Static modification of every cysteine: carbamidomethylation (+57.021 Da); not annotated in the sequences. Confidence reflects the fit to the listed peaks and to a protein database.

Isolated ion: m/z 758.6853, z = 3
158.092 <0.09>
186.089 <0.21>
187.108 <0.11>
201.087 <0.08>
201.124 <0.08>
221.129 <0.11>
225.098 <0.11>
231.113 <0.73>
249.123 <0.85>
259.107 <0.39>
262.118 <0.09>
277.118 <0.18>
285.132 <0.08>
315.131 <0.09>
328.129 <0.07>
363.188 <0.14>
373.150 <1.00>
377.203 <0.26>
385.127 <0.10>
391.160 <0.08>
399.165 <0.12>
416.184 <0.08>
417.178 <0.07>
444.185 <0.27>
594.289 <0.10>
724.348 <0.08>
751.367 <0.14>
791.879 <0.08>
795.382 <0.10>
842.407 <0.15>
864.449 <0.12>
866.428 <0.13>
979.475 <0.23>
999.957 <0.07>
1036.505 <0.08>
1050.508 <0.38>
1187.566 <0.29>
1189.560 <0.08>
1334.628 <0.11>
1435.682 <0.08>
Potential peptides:
1. EFNAETFTFHADICTLSE[+14.0157]K, 0.85
PTMs: methylation on E18 | Elemental formula: C101H148N24O34S | Precursor error: +1.3 ppm | Share of listed intensity explained: 67% | Bonds covered: 12 of 18 | Observed mass: 2273.034 Da | Stretches of unproven order: E1-F2, A4-E5, C14-L16, S17-K19
Explained peaks: 373.15 b3-H2O; 249.12 a2; 259.11 b2-H2O; 1050.51 y9; 1187.57 y10; 444.19 b4-H2O; 377.20 y3; 979.48 y8; 277.12 b2; 842.41 y14^2+; 751.37 y6; 864.45 y7; 1334.63 y11; 594.29 y10^2+; 315.13 internal NAE; 262.12 internal FN; 391.16 b3; 201.12 internal LS; 285.13 internal FH; 201.09 internal AE; 791.88 y13^2+; 1435.68 y12

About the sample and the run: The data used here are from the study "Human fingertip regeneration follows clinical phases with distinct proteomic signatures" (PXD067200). Derived from Homo sapiens. The protease here was trypsin. For these measurements the instrument was Q Exactive HF.